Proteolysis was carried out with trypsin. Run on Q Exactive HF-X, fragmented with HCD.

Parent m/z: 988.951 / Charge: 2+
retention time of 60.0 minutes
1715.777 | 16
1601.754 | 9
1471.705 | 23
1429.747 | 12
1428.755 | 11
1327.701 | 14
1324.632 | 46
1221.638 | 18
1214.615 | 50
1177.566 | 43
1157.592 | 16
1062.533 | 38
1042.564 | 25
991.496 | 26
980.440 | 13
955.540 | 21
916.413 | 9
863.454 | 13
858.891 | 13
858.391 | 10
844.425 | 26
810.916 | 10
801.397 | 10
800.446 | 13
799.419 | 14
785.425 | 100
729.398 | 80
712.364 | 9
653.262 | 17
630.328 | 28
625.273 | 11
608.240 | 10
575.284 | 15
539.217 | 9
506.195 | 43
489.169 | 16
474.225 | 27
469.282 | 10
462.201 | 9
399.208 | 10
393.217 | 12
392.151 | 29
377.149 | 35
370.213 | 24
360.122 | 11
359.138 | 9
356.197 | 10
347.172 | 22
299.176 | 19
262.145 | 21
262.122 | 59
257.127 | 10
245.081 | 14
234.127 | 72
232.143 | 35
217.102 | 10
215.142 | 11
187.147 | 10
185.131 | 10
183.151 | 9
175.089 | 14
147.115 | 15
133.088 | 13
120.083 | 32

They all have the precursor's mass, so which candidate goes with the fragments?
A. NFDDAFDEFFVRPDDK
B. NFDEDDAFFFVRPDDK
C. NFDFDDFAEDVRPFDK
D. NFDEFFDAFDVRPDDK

D. Matching the b and y ions to the spectrum gives 9 for A, 11 for B, 6 for C and 17 for D.

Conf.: high, 99%
Annotated peaks: 120.083 -> Imm-F; 147.115 -> y(1); 234.127 -> a(2); 245.081 -> internal-DE; 262.122 -> b(2); 262.145 -> y(2); 359.138 -> b(3)-H2O; 360.122 -> b(3)-NH3; 377.149 -> b(3); 392.151 -> internal-FDE; 474.225 -> y(4); 489.169 -> b(4)-NH3; 506.195 -> b(4); 539.217 -> internal-FDEF; 625.273 -> a(5); 630.328 -> y(5); 653.262 -> b(5); 729.398 -> y(6); 844.425 -> y(7); 858.391 -> y(14)++; 858.891 -> y(14)++ isotope; 980.440 -> p-NH3++; 991.496 -> y(8); 1062.533 -> y(9); 1177.566 -> y(10); 1324.632 -> y(11); 1471.705 -> y(12); 1715.777 -> y(14)